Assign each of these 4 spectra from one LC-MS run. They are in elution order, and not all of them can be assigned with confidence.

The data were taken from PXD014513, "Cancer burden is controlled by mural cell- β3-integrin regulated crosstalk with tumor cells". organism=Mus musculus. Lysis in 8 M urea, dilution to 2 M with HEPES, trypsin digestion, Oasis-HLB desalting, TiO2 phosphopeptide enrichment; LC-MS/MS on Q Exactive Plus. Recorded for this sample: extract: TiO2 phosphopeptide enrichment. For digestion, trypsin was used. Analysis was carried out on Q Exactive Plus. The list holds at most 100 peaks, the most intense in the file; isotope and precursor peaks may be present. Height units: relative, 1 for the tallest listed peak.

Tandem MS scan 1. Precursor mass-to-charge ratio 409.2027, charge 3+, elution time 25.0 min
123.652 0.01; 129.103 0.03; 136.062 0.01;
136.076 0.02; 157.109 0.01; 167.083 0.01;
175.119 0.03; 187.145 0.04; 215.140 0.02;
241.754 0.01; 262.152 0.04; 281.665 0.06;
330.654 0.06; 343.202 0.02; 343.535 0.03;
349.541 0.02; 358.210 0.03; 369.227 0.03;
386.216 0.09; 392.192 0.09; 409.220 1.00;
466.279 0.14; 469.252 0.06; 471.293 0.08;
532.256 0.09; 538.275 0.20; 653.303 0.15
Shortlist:
1) KAGTITST[Phospho]PNR (0.80)
2) KAGTITS[Phospho]TPNR (0.15)
Positional isomers that this scan does not fully resolve.
Peak identities (top candidate): {"157.109": "y1-H2O", "175.119": "y1", "358.210": "b4", "386.216": "y3", "469.252": "y4-H3PO4", "471.293": "b5"}

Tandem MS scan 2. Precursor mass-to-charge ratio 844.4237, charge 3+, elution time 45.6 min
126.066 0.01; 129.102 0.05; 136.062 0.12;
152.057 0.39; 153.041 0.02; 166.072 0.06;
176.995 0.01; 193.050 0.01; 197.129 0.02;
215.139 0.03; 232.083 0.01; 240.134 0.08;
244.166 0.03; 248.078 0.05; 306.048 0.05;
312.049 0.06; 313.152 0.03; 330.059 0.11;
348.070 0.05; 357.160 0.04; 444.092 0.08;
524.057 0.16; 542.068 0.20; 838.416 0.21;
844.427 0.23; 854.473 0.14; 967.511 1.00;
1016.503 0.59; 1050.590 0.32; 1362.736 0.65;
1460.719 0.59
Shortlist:
1) ELEKPMQSKPQSPVIQATAGS[Phospho]PK (0.70)
2) ELEKPMQSKPQSPVIQAT[Phospho]AGSPK (0.15)
Positional isomers that this scan does not fully resolve.
Peak identities (top candidate): {"129.102": "y1-H2O", "197.129": "int(PV)", "215.139": "a2", "244.166": "y2", "313.152": "int(PQS)", "357.160": "int(PMQ)", "838.416": "y16++", "844.427": "parent+++", "854.473": "y9-H3PO4", "967.511": "y19-H3PO4++", "1016.503": "y19++", "1050.590": "y11-H3PO4", "1362.736": "y14-H3PO4", "1460.719": "y14"}

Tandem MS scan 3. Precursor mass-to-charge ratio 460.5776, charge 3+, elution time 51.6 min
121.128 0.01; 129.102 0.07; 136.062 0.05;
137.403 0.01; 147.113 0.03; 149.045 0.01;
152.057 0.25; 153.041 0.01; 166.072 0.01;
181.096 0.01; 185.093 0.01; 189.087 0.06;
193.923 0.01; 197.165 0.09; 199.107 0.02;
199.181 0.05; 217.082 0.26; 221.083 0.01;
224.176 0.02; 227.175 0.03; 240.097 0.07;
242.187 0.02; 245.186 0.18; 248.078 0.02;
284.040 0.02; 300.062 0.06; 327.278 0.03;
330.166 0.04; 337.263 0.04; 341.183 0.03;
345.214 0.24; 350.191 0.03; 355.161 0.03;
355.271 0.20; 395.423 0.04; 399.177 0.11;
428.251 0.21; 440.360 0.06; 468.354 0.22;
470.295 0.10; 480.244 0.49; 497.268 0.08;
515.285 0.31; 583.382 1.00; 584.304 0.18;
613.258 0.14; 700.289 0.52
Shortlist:
1) KLLLDPSST[Phospho]PTK (0.95)
Peak identities: {"129.102": "y1-H2O", "147.113": "y1", "181.096": "int(PT-H2O)", "185.093": "int(PS)", "199.107": "int(PT)", "199.181": "int(LL-CO)", "224.176": "b2-H2O", "227.175": "int(LL)", "242.187": "b2", "327.278": "a3", "337.263": "b3-H2O", "345.214": "y3", "350.191": "y7-H3PO4++", "355.271": "b3", "399.177": "y7++", "428.251": "y4-H3PO4", "440.360": "a4", "468.354": "b4", "515.285": "y5-H3PO4", "583.382": "b5", "613.258": "y5", "700.289": "y6"}

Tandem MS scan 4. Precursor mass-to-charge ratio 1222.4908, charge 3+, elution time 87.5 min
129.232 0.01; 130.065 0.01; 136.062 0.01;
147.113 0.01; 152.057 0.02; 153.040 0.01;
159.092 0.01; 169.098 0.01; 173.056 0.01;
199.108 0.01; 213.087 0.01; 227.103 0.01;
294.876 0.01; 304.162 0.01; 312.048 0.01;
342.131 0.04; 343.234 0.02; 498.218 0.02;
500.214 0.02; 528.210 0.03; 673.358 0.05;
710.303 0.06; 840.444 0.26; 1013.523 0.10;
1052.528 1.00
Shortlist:
1) TDPAC[Carbamidomethyl]LETGQDS[Phospho]EDDSGEPEDWVPDPVDADPVK (0.20)
2) TDPAC[Carbamidomethyl]LETGQDSEDDS[Phospho]GEPEDWVPDPVDADPVK (0.20)
3) T[Phospho]DPAC[Carbamidomethyl]LETGQDSEDDSGEPEDWVPDPVDADPVK (0.10)
4) TDPAC[Carbamidomethyl]LET[Phospho]GQDSEDDSGEPEDWVPDPVDADPVK (0.10)
Positional isomers that this scan does not fully resolve.
Peak identities (top candidate): {"147.113": "y1", "159.092": "imm W", "169.098": "int(PA)", "199.108": "int(EP-CO)", "213.087": "int(DP)", "227.103": "int(EP)", "342.131": "int(PED)", "343.234": "y3", "498.218": "int(PVDAD)", "528.210": "int(PEDW)", "840.444": "y8", "1052.528": "y10"}